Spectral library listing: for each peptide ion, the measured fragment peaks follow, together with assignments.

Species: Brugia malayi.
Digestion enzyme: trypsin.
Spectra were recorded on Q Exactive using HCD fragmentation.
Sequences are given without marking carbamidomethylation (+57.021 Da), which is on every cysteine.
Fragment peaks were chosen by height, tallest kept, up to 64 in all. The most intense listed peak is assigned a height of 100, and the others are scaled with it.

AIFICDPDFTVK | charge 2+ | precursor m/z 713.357
120.0802,100 "imm(F)";157.1325,49 "a2";981.4279,39 "y8";706.3719,32 "y6";233.1632,31 "int IF-CO";
185.1273,28 "b2";332.1945,26 "b3";213.0856,25 "int DP";1094.5107,13 "y9";147.1118,12 "y1";
129.1015,11 "y1-H2O";443.1892,11;821.3988,10 "y7";185.0909,9 "int DP-CO";276.0629,9 "int CD";
360.1525,9 "int PDF";1241.5778,9 "y10";261.1578,8 "int IF";130.0855,8 "y1-NH3";136.0748,8;
287.1733,7;494.2940,7 "y4";110.0708,7;621.2940,6 "y10 2+";133.0421,6 "imm(C(cam))";
347.2264,6 "y3";246.1793,5 "y2";491.2170,5 "y8 2+";461.2000,5 "int PDFT";185.0545,5;
173.1273,5 "int TV-CO";328.1112,4 "int DPD";230.0579,4;547.7588,4 "y9 2+";167.0805,4;
249.1214,3 "int FT";201.1224,3 "int TV";103.0539,3;226.1172,3;660.3285,3;
175.1179,3;215.1377,3;183.1117,3 "int TV-H2O";332.1586,3;235.1058,3;
131.1171,3;542.2567,3;231.1115,3 "int FT-H2O";141.1014,3;274.1197,3 "int IC";
346.1375,3;445.2777,2 "b4";389.1460,2 "int ICD";197.1272,2;560.2632,2 "int PDFTV";
221.1267,2 "int FT-CO";609.3173,2 "y5";101.0707,2;514.2620,2;743.8490,2;
169.1324,2;743.3469,2;102.0545,2;157.0598,2
ID confidence: 99%

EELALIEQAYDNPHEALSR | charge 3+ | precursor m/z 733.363
259.0910,100 "b2";354.1638,98 "b3-H2O";425.2005,75 "b4-H2O";809.4214,74 "y7";136.0750,71 "imm(Y)";
821.8902,69 "y14 2+";231.0963,68 "a2";765.3481,63 "y13 2+";241.0805,58 "b2-H2O";185.1275,48 "int LA";
102.0548,47 "a1";446.2695,47 "y4";129.0653,45;240.0965,44 "int EQ-H2O";372.1743,44 "b3";
923.4650,42 "y8";878.4308,41 "y15 2+";235.1176,40 "int PH";110.0710,40 "imm(H)";175.1181,39 "y1";
157.1327,37 "int LA-CO";575.3115,37 "y5";243.1326,35 "int EL";215.1378,30 "int EL-CO";443.2106,29 "b4";
326.1690,29;538.2839,28 "b5-H2O";1038.4928,28 "y9";311.1331,26;913.9488,26 "y16 2+";
195.0754,26;213.0858,25;756.8431,24 "y13-H2O 2+ isotope";199.1794,24 "int LI-CO";1201.5563,23 "y10";
258.1070,22 "int EQ";207.1117,21;700.8275,18 "y12 2+";556.2944,18 "b5";356.6883,18 "y6 2+";
756.3435,17 "y13-H2O 2+";262.1495,17 "y2";120.0802,17;692.8166,17 "y12-NH3 2+ isotope";692.3173,17 "y12-NH3 2+";
405.2140,16 "y7 2+";636.7982,16 "y11 2+";712.3696,16 "y6";101.0708,16 "imm(Q)";298.2109,16 "int LAL";
1272.5913,15 "y11";375.2328,14 "y3";227.1739,14 "int LI";601.2797,14 "y10 2+";167.0807,14;
371.1911,13 "int IEQ";314.1691,12 "int ELA";207.1229,12 "int PH-CO";245.1229,12 "y2-NH3";970.4905,12 "y17 2+";
1003.5614,12;267.1066,12 "int HE";158.0916,11 "y1-NH3";171.1119,11
ID confidence: 99%

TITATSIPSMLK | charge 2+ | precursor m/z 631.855
187.1436,100 "a2";575.3206,35 "y5";1048.5686,29 "y10";215.1385,23 "b2";101.0711,14;
876.4834,14 "y8";173.0916,13 "int TA";145.0968,13 "int TA-CO";316.1317,12 "int PSM";298.1212,10 "int PSM-H2O";
185.0916,10 "int PS";775.4360,10 "y7";186.0869,10;167.0811,10 "int PS-H2O";129.1020,9 "y1-H2O";
947.5213,8 "y9";142.1224,8;147.1124,8 "y1";298.1751,8 "b3-H2O";143.1176,7;
136.0754,7;260.1961,6 "y2";120.0806,6;104.0529,6 "imm(M)";325.1495,6;
316.1857,6 "b3";429.2157,5 "int IPSM";130.0861,5 "y1-NH3";199.1800,5;401.2202,4;
343.1602,4;688.4036,4 "y6";175.1185,4;622.8475,4 "parent-H2O 2+";157.0967,4 "int PS-CO";
695.8508,4;173.1282,4 "int SI-CO";155.0811,4 "int TA-H2O";130.0650,4;515.7816,3 "y10-H2O 2+";
628.3410,3;169.0602,3;299.1696,3;159.0911,3;369.1925,3;
256.1073,3;171.0759,3;242.1127,3;391.2356,3 "y3";185.1642,3;
256.1280,3 "int TAT-H2O";369.2123,3 "b4-H2O";227.1745,3;110.0713,3;224.1023,3;
247.1099,3;745.3864,3;478.2695,3 "y4";639.3077,2;223.1436,2;
284.1590,2;274.1387,2 "int TAT";201.1226,2 "int SI";219.0788,2 "int SM"
ID confidence: 99%

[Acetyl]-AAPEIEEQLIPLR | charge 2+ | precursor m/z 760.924
385.2532,100 "y3";227.1012,51 "int PE";175.1179,36 "y1";199.1064,30 "int PE-CO";668.8725,28 "y11 2+";
498.3366,25 "y4";172.9545,20;997.5630,17 "y8";183.1481,17 "int IP-CO";120.0803,17;
136.0749,16;469.2256,16 "int PEIE";868.5201,14 "y7";340.1845,14 "int PEI";1110.6428,13 "y9";
714.7387,12;1023.4938,12 "b9";726.3257,11 "int PEIEEQ";739.4808,10 "y6";411.1848,10 "b4";
110.0709,9;211.1428,9 "int IP";368.2271,9 "y3-NH3";696.7271,9;598.2680,9 "int PEIEE";
243.1322,9 "int EI";129.1016,9;611.4192,8 "y5";524.2675,7 "b5";369.1373,7 "int EEQ-H2O";
197.1272,7;141.1013,7 "int AP-CO";102.0547,7 "imm(E)";312.1896,7;298.1381,6 "int APE";
258.1066,6 "int EQ";215.1377,6 "int EI-CO";101.0706,6 "imm(Q)";158.0916,6 "y1-NH3";387.1480,6 "int EEQ";
201.1224,6;240.0961,6 "int EQ-H2O";138.0542,5;155.0805,5;169.0960,5 "int AP";
704.8926,5 "y12 2+ isotope";173.1273,4;270.1067,4;400.1433,4;271.1744,4 "y2-NH3";
288.2010,4 "y2";183.1115,4;185.0910,4 "b2";259.0907,4 "int EE";1337.7328,4;
242.1482,4 "int QL";213.0860,4;200.1381,4;797.3593,4;241.0805,4 "int EE-H2O";
839.4067,4;228.1694,4;704.3896,4 "y12 2+";492.2423,4
ID confidence: 90%